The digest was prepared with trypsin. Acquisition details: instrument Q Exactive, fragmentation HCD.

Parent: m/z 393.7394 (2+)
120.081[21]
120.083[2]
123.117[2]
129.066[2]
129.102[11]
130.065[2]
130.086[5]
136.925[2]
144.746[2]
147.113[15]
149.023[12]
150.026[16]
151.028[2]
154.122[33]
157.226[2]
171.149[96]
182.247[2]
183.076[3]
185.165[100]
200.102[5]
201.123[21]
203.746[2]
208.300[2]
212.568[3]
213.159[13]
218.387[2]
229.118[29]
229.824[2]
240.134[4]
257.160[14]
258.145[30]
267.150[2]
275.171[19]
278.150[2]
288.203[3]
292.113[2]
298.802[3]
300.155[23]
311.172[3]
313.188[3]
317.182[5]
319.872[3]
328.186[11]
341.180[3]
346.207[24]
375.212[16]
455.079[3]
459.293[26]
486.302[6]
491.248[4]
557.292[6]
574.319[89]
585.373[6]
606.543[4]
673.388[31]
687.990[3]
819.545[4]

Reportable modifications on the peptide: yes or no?
No, none to report.

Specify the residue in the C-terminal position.
K = lysine.

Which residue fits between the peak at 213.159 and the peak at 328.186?
The gap equals 115.027 and corresponds to aspartate (D), which has a residue mass of 115.027.

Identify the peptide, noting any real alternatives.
{"LVDLAQK": 0.99}

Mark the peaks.
y1	147.11
y2	275.17
y3	346.21
y4	459.29
y5	574.32
y6	673.39
b2	213.16
b3	328.19
y1-H2O	129.10
y1-NH3	130.09
y2-H2O	257.16
y2-NH3	258.15
y5-NH3	557.29
a2	185.17
AQ internal	200.10
DL-CO internal	201.12
DL internal	229.12
DLA internal	300.16
LAQ internal	313.19

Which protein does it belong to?
NADP oxidoreductase (THSYN_09520, A0A2K8U6E4), residues 30 to 36.

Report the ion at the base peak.
It is a2 at m/z 185.165: the first 2 residues (LV), charge 1+, minus CO.

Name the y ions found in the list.
y1, y2, y3, y4, y5 and y6.

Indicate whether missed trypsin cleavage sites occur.
No site was missed.